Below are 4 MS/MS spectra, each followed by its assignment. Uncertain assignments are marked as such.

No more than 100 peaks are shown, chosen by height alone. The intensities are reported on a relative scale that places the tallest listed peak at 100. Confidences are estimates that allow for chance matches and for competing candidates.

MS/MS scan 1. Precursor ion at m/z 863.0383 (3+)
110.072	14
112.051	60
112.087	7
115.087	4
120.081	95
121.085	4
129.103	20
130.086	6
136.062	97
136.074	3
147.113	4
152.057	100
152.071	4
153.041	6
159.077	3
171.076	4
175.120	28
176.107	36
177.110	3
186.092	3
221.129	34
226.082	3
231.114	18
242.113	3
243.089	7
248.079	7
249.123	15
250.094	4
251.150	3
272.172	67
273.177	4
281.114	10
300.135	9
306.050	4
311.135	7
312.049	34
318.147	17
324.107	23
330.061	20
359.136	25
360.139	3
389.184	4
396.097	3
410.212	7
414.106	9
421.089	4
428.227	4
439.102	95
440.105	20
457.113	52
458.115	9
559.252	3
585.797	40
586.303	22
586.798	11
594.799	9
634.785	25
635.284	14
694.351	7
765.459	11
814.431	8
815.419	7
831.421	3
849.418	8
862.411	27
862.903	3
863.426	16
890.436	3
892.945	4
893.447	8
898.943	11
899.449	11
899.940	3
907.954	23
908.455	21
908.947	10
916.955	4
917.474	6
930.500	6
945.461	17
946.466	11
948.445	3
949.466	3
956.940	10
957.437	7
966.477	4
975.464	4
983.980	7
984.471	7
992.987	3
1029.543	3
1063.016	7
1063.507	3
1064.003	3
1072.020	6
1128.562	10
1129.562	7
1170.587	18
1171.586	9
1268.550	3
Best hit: FTSAST(+79.97)PPRPGASADSSNLHSS(+79.97)PR (0.35); FTSAS(+79.97)TPPRPGASADSSNLHSS(+79.97)PR (0.15); FTSASTPPRPGAS(+79.97)ADSSNLHSS(+79.97)PR (0.10); FTS(+79.97)ASTPPRPGASADSSNLHSS(+79.97)PR (0.05)
The site of the modification is ambiguous.
Peaks accounted for under the best match: 120.081 imm. F; 272.172 y(2); 221.129 a(2); 175.120 y(1); 907.954 y(18)-H3PO4^2; 908.455 y(18)-H3PO4^2 iso1; 231.114 b(2)-H2O; 318.147 b(3)-H2O; 249.123 b(2); 110.072 imm. H; 956.940 y(18)^2; 112.087 imm. R-NH3; 957.437 y(18)^2 iso1; 121.085 imm. F iso1; 273.177 y(2) iso1; 389.184 b(4)-H2O; 966.477 y(9)-H3PO4; 428.227 y(4)-H3PO4

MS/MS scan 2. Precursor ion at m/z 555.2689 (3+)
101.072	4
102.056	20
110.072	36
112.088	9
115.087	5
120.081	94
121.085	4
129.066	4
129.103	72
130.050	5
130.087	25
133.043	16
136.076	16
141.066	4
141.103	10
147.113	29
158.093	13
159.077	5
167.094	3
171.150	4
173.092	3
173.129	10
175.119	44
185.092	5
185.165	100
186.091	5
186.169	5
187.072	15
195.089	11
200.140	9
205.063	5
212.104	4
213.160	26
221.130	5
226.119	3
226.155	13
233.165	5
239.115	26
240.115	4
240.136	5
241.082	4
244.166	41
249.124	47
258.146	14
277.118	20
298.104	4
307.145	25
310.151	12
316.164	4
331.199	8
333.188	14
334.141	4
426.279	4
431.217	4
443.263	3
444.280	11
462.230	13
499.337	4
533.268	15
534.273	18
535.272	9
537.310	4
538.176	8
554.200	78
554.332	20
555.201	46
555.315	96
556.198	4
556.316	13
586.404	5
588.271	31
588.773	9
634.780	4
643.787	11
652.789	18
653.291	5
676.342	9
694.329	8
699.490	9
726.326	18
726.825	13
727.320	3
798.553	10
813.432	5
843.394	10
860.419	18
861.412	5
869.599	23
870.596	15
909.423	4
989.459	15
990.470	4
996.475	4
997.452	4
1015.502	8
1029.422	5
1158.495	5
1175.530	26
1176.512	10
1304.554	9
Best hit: VIFEGEEGQRENEK (0.99)
PTMs: none
Source protein: Valine--tRNA ligase, mitochondrial (cyt-20, P28350)
Residues whose order the peaks leave open: V1-I2, G5-E7, G8-Q9, R10-E13
Peaks accounted for: 185.165 a(2); 120.081 imm. F; 129.103 y(1)-H2O; 588.271 y(10)^2; 147.113 y(1); 213.160 b(2); 1175.530 y(10); 130.087 y(1)-NH3; 102.056 imm. E; 726.326 y(12)^2; 652.789 y(11)^2; 860.419 y(7); 989.459 b(9); 258.146 y(2)-H2O; 726.825 y(12)^2 iso1; 643.787 y(11)-H2O^2; 843.394 b(8)-H2O; 112.088 imm. R-NH3; 588.773 y(10)^2 iso1; 186.169 a(2) iso1; 653.291 y(11)^2 iso1; 1158.495 y(10)-NH3; 990.470 b(9) iso1; 334.141 internal FEG; 101.072 imm. Q; 121.085 imm. F iso1; 727.320 y(12)^2 iso2

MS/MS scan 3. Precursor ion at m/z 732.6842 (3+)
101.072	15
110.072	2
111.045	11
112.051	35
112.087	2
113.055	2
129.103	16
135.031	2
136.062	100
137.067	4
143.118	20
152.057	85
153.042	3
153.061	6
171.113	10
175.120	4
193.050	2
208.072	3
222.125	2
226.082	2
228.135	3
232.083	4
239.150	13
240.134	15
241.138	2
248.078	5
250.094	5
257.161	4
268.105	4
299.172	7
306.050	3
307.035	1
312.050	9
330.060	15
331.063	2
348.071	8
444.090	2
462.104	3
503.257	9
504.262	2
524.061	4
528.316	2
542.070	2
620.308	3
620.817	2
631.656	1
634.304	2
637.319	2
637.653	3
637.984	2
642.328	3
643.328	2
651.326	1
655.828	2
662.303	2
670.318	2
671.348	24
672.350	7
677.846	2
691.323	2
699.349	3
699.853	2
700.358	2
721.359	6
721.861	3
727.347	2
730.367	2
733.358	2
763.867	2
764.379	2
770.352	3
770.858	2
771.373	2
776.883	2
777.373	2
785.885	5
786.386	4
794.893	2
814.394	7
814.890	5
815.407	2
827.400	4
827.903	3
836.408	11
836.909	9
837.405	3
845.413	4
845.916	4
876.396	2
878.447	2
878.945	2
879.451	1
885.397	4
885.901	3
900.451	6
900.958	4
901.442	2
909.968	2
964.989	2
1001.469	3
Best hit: AVQKTESAAASGRTS(+79.97)PAPSSGR (0.85); AVQKTESAAASGRT(+79.97)SPAPSSGR (0.05); AVQKTESAAAS(+79.97)GRTSPAPSSGR (0.05)
The site of the modification is ambiguous.
PTMs: phosphorylation on S15
Source protein: Elongation factor 1-alpha (NCU04790, V5IKU8)
Residues whose order the peaks leave open: A1-V2, S7-A8, A9-S15, P16-A17, P18-G21
Peaks accounted for under the best match: 671.348 y(7); 143.118 a(2); 101.072 imm. Q; 836.408 y(18)-H3PO4^2; 171.113 b(2); 836.909 y(18)-H3PO4^2 iso1; 503.257 y(5); 299.172 b(3); 672.350 y(7) iso1; 900.451 y(19)-H3PO4^2; 721.359 y(16)-H3PO4^2; 785.885 y(17)-H3PO4^2; 786.386 y(17)-H3PO4^2 iso1; 900.958 y(19)-H3PO4^2 iso1; 885.397 y(18)^2; 175.120 y(1); 837.405 y(18)-H3PO4^2 iso2; 642.328 y(14)-H3PO4^2; 770.352 y(16)^2; 721.861 y(16)-H3PO4^2 iso1; 885.901 y(18)^2 iso1; 677.846 y(15)-H3PO4^2; 112.087 imm. R-NH3; 504.262 y(5) iso1; 770.858 y(16)^2 iso1; 528.316 b(5); 691.323 y(14)^2; 876.396 y(18)-H2O^2

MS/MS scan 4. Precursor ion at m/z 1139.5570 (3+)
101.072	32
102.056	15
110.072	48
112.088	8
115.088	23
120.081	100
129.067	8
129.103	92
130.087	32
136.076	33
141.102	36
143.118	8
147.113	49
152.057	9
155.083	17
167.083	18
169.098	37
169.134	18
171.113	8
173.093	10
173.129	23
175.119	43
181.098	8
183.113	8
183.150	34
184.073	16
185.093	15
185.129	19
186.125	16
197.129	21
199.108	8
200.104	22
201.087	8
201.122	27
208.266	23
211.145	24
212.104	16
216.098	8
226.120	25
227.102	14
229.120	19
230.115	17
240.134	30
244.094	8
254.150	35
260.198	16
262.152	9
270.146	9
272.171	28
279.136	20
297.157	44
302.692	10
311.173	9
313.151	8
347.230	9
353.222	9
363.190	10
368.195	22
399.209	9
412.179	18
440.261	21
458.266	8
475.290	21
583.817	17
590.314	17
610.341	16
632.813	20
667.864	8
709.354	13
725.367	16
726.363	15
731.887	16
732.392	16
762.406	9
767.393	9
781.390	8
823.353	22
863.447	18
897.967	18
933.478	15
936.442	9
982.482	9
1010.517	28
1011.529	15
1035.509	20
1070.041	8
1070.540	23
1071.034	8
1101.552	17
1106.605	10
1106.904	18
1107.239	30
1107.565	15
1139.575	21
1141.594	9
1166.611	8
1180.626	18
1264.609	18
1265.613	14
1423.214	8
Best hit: DRRLS(+79.97)DLVTQPAQAFNAASDAVFTTADQSLK (0.99)
PTMs: phosphorylation on S5
Source protein: VPS9 domain-containing protein (NCU06435, U9W2R8)
Residues whose order the peaks leave open: D1-D6, T9-Q10, P11-A17, A18-D20, A21-V22, T25-A26
Peaks accounted for: 120.081 imm. F; 129.103 y(1)-H2O; 147.113 y(1); 297.157 internal QPA; 101.072 imm. Q; 130.087 y(1)-NH3; 1107.239 p-H3PO4^3 iso1; 1010.517 y(9); 368.195 internal PAQA; 823.353 b(6); 475.290 y(4); 632.813 b(10)^2; 1035.509 b(8); 1180.626 y(11); 1264.609 b(10); 412.179 b(6)^2; 897.967 b(16)-H3PO4^2; 863.447 y(8); 1106.904 p-H3PO4^3; 590.314 y(5); 230.115 internal AAS; 583.817 b(10)-H3PO4^2; 212.104 internal AAS-H2O; 731.887 b(13)-H3PO4^2; 732.392 b(13)-H3PO4^2 iso1; 725.367 b(6)-H3PO4; 610.341 b(5)-H3PO4; 260.198 y(2); 933.478 b(17)-H3PO4^2; 1011.529 y(9) iso1; 1107.565 p-H3PO4^3 iso2; 1265.613 b(10) iso1; 363.190 b(6)-H3PO4^2; 762.406 y(7); 347.230 y(3); 936.442 b(7); 982.482 b(17)^2; 1070.041 b(20)-H3PO4^2; 1166.611 b(10)-H3PO4; 667.864 b(12)-H3PO4^2; 458.266 y(4)-NH3; 112.088 imm. R-NH3

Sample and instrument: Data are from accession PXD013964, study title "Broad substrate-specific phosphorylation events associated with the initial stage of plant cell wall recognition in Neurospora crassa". The sample derives from Neurospora crassa. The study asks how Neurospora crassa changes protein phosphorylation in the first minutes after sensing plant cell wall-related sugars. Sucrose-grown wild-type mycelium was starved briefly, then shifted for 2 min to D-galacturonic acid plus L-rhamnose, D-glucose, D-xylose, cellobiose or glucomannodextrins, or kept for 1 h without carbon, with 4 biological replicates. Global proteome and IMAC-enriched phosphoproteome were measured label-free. Proteolysis: trypsin. Analysis was carried out on Q Exactive.